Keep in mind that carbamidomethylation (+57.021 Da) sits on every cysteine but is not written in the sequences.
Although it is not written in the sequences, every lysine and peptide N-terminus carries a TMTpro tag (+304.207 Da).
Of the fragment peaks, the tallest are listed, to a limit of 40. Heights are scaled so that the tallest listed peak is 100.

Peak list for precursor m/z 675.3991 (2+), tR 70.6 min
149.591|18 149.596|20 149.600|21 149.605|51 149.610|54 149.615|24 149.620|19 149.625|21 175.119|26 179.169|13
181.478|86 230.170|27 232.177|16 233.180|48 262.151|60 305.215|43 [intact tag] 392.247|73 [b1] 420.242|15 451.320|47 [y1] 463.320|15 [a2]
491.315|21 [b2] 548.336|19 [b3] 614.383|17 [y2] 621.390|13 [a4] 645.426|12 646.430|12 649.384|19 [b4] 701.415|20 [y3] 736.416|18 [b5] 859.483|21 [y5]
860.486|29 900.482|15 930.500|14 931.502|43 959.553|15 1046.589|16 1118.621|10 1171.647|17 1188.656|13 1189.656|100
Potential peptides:
* SVGTSYK (prob. 99%)
Theoretical neutral mass: 1348.7848 Da; Precursor error: -0.8 ppm; Share of listed intensity explained: 29%; Cleavages seen: 6 of 6; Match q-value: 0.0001; Observed mass: 1348.784 Da; Stretches of unproven order: none

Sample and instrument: Species in the dataset: Homo sapiens and Mus musculus. Recorded for this sample: run type: fraction series; material: hippocampus; tmt channels: wild type and Crbn knockout mice (4 each); fraction: 14. The proteins underwent trypsin digestion. Setup: Orbitrap Eclipse, HCD.